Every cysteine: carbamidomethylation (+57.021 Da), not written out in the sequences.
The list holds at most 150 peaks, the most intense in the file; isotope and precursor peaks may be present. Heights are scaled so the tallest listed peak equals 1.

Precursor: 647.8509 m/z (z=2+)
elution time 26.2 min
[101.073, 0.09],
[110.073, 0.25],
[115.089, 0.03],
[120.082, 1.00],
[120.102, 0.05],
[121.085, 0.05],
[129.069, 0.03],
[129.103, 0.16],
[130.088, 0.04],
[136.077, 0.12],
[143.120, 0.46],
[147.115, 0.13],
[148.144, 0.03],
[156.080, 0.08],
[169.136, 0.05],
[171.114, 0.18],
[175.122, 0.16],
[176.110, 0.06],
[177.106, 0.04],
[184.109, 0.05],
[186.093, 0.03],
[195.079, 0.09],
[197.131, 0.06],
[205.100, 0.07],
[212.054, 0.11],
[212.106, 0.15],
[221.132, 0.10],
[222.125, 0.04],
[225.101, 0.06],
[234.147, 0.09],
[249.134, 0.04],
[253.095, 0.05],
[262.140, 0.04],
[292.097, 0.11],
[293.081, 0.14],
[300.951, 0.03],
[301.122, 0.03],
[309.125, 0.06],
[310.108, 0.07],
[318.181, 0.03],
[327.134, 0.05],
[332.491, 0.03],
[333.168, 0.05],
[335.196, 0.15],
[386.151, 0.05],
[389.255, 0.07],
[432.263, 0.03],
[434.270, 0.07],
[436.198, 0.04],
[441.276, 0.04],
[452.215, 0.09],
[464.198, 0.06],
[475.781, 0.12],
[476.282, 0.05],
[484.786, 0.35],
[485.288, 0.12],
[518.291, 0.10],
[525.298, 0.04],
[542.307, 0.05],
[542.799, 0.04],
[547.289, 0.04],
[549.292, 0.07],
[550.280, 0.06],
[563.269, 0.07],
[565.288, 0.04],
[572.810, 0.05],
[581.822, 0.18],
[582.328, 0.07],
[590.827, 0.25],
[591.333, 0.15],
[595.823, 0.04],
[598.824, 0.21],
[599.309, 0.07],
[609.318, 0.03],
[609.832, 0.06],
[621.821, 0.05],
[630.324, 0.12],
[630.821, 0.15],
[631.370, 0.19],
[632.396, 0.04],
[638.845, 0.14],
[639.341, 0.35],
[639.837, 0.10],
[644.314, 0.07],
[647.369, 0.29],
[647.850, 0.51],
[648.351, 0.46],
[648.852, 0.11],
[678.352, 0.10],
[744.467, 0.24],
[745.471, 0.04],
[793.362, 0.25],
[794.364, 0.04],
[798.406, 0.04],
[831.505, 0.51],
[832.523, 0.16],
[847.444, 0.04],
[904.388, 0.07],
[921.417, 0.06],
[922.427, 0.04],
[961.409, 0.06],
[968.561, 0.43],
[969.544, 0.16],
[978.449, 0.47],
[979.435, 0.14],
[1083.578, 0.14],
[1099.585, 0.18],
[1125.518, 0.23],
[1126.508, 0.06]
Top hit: NPDHSIIETLR [confident]
Modified residues: none
Chemical formula: C55H91N17O19
Mass error: +15.1 ppm
Matched intensity: 41%
Bond coverage: 8 of 10
Protein: Heat shock protein HSP 90-alpha (HSP90AA1, P07900)
Location: 637-647
Taxon: Homo sapiens
Neutral mass: 1293.687 Da
Annotation: 110.07 = H immonium; 175.12 = y1; 184.11 = a2; 195.08 = b2-NH3; 212.11 = b2; 309.13 = b3-H2O; 310.11 = b3-NH3; 327.13 = b3; 389.26 = y3; 436.20 = a4; 464.20 = b4; 475.78 = y8-H2O++; 476.28 = y8-H2O++ iso1; 484.79 = y8++; 485.29 = y8++ iso1; 518.29 = y4; 542.31 = y9++; 581.82 = y10-H2O++; 582.33 = y10-H2O++ iso1; 590.83 = y10++; 591.33 = y10++ iso1; 638.85 = prec-H2O++; 639.34 = prec-NH3++; 639.84 = prec-NH3++ iso1; 647.85 = prec++; 648.35 = prec++ iso1; 648.85 = prec++ iso2; 744.47 = y6; 745.47 = y6 iso1; 831.51 = y7; 968.56 = y8; 1083.58 = y9

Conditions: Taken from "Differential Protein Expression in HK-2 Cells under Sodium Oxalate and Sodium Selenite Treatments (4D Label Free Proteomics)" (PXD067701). The biological source of the sample is Homo sapiens. Experimental condition: strain: HK-2; material: cells; treatment: sodium oxalate. Proteins were digested with trypsin. Recorded with HCD fragmentation (instrument: Q Exactive).